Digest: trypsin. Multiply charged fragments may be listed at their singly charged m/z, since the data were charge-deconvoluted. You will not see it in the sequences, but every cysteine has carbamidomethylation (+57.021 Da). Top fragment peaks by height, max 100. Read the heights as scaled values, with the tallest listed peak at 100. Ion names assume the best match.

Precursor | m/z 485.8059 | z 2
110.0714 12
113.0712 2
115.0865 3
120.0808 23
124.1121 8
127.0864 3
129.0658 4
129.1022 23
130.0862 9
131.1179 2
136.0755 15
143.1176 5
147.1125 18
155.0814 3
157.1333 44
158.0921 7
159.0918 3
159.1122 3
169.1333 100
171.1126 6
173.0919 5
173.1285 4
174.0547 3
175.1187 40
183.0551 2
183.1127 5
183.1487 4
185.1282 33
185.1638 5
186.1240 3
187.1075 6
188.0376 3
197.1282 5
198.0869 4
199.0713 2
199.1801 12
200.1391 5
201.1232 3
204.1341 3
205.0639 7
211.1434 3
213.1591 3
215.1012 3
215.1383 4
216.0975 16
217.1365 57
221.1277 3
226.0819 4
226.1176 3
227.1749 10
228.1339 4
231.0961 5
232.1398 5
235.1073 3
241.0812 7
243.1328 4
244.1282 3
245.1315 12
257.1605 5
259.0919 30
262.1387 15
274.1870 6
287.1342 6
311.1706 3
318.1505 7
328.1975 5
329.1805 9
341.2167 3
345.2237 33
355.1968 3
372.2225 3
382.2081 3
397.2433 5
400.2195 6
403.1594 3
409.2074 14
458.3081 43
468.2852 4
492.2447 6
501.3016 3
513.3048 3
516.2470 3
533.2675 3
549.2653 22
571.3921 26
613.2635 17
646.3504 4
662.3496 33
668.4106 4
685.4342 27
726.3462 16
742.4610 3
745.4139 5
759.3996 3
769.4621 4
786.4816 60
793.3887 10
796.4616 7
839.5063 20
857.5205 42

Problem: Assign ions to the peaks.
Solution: y7 786.48 | a2 157.13 | y4 458.31 | y8 857.52 | y1 175.12 | b2 185.13 | y3 345.22 | y6 685.43 | y5 571.39 | y8-H2O 839.51 | internal TNL 329.18 | y1-NH3 158.09 | y2 274.19 | b4 400.22 | internal ATN 287.13 | y2-NH3 257.16 | y3-NH3 328.20 | y7-NH3 769.46 | y6-NH3 668.41 | b5 513.30 | a4 372.22 | internal TNL-H2O 311.17 | internal NLL 341.22 | b4-H2O 382.21

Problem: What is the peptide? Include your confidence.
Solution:
1. IATNLLAVR [very strong]